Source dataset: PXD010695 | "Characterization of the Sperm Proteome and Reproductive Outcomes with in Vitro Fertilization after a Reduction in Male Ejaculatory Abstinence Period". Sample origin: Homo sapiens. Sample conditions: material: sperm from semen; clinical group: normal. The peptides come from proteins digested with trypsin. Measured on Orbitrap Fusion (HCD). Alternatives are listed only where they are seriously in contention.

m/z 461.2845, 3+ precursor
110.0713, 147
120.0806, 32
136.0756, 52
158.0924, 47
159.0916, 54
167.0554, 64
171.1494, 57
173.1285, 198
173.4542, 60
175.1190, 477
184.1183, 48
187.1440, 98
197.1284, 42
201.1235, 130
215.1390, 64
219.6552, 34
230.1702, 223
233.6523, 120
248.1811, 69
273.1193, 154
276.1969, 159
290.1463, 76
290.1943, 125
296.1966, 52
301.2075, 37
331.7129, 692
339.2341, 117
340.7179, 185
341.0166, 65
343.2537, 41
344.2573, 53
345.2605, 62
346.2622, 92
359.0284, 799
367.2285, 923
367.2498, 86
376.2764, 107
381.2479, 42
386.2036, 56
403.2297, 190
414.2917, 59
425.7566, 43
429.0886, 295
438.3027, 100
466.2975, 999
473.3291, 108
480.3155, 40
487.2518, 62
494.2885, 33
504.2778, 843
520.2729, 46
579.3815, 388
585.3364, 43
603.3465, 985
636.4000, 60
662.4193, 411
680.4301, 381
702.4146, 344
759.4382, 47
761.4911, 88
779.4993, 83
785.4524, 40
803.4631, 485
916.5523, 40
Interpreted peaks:
m/z 175.1190: y1 +R
m/z 290.1463: y2 +D
m/z 403.2297: y3 +I
m/z 504.2778: y4 +T
m/z 603.3465: y5 +V
m/z 702.4146: y6 +V
m/z 803.4631: y7 +T
m/z 916.5523: y8 +L
m/z 367.2285: b1 +(+229.16)-H
m/z 184.1183: b1^2
m/z 466.2975: b2 +V
m/z 233.6523: b2^2
m/z 579.3815: b3 +L
m/z 290.1943: b3^2
m/z 680.4301: b4 +T
m/z 340.7179: b4^2
m/z 779.4993: b5 +V
m/z 158.0924: y1-NH3
m/z 273.1193: y2-NH3
m/z 386.2036: y3-NH3
m/z 487.2518: y4-NH3
m/z 585.3364: y5-H2O
m/z 785.4524: y7-H2O
m/z 662.4193: b4-H2O
m/z 331.7129: b4-H2O^2
m/z 761.4911: b5-H2O
m/z 381.2479: b5-H2O^2
m/z 339.2341: a1
m/z 438.3027: a2
m/z 173.1285: internal-TV-CO
m/z 187.1440: internal-LT-CO
m/z 197.1284: internal-LT-H2O
m/z 201.1235: internal-TV
m/z 215.1390: internal-LT
m/z 110.0713: imm(H)
m/z 230.1702: intact tag
Peptide candidates: {"(+229.16)-HVLTVVTIDR": "99%"}
Modifications: a TMT 6/10/11-plex tag on the N-terminus
Monoisotopic mass: 1380.8292 Da
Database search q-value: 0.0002
Neutral mass: 1380.832 Da